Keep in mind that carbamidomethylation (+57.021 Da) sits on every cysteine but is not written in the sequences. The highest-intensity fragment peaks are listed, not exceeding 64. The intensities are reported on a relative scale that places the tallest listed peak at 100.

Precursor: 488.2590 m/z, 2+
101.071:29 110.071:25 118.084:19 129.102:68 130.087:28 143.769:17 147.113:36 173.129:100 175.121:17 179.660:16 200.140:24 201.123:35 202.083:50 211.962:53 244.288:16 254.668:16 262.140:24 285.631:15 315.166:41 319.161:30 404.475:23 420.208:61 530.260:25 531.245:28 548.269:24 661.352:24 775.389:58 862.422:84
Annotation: 147.113: y1 +K, 262.140: y2 +D, 319.161: y3 +G, 420.208: y4 +T, 548.269: y5 +Q, 661.352: y6 +L, 775.389: y7 +N, 862.422: y8 +S, 201.123: b2 +IS, 315.166: b3 +N, 129.102: y1-H2O, 130.087: y1-NH3, 530.260: y5-H2O, 531.245: y5-NH3, 173.129: a2, 202.083: internal SN, 101.071: Q immonium
ID: ISNLQTGDK (prob. 99%)
Mods: none; Elemental formula: C40H70N12O16; Theoretical neutral mass: 974.5033 Da; Share of listed intensity explained: 75%; Source protein: Hypothetical lipoprotein (H16_B2304, Q0JYT8); Position in protein: 129-137; Taxon: Cupriavidus necator

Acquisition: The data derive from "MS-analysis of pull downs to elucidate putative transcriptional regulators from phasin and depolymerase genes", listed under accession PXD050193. The biological material was derived from Cupriavidus necator H16. Biotinylated promoter DNA on streptavidin magnetic beads pulled down proteins from French-press lysates. Eluates were separated by SDS-PAGE, then in-gel reduced, alkylated and trypsin-digested, and desalted on C18 StageTips. Analysis used a 50 cm C18 nanoLC column on a Q Exactive HF, DDA top10 HCD. Sample details: strain: Re2058/pCB113 (derived from H16); material: promoter pull-down eluate from crude protein extract; medium: mineral salts medium with canola oil and urea; treatment: promoter DNA pull-down. The sample was digested using trypsin. Instrument of acquisition: Q Exactive HF. These are deconvoluted peaks, so an ion of higher charge, the precursor included, can appear at its 1+ m/z.